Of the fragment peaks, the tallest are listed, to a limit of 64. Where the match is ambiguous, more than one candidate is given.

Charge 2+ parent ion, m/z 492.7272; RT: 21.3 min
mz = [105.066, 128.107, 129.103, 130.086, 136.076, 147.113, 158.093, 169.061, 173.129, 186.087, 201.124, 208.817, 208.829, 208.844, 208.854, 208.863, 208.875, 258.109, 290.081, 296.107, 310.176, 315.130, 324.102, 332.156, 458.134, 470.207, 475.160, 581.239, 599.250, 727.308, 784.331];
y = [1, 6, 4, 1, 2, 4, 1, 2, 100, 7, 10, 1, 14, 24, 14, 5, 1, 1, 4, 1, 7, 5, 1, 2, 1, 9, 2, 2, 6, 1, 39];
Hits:
- SIGQEC(cam)YK (confident)
Calculated mass: 983.4382 Da; Source protein: Uncharacterized protein (BOX15_Mlig011635g2, A0A267E785); Protein positions: 25-32; Measured neutral mass: 983.440 Da; Order not fixed by the main ion series: S1-I2
Assigned peaks: y1-18 129.10; y1-17 130.09; imm. Y 136.08; y1 147.11; internal GQ-28 158.09; a2 173.13; internal GQ 186.09; b2 201.12; internal QE 258.11; internal EC(cam) 290.08; internal C(cam)Y-28 296.11; y2 310.18; internal GQE 315.13; internal C(cam)Y 324.10; y3 470.21; internal GQEC(cam) 475.16; y4-18 581.24; y4 599.25; y5 727.31; y6 784.33

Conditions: The sample was sourced from Macrostomum lignano. Sample details: strain: DV1; material: tail tissue; extract: deglycosylated. The protease used was trypsin. The mass spectrometer used was Q Exactive, with HCD as the fragmentation method.